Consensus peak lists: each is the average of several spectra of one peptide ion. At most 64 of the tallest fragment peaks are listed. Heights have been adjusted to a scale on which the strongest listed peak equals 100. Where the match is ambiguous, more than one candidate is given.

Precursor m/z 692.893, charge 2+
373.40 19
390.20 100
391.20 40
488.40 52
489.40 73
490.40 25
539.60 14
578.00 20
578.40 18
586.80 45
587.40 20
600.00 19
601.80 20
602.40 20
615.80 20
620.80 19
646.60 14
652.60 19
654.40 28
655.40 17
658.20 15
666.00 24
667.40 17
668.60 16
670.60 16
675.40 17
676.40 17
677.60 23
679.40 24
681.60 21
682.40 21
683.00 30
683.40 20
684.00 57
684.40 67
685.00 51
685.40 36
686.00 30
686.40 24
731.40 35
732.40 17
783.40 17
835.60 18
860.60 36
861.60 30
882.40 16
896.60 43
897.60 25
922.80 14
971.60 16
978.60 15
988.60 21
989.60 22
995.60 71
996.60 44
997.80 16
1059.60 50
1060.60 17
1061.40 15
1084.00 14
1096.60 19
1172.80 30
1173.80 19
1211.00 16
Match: LVLAQEELVTNR
ID confidence: confident, 99%
Alternative assignments: none found
Modifications: none
Formula: C60H105N17O20
Matched intensity: 46%
Cleavages seen: 9 of 11
Ions assigned: y3 390.20, y4 489.40, b9 995.60, prec-H2O++ 684.00, y9 1059.60, y10++ 586.80, b9 M+1 996.60, b8 896.60, y7 860.60, y6 731.40, y10 1172.80, b6 654.40, y4 M+1 490.40, b8 M+1 897.60, y8 988.60, y5 602.40, y10 M+1 1173.80, b10 1096.60, y9 M+1 1060.60, b7 783.40, y6 M+1 732.40, b9-NH3 978.60

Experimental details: organism=Danio rerio. How were the ions fragmented? By CID. Fragment masses are of low resolution, good to about 0.5 m/z.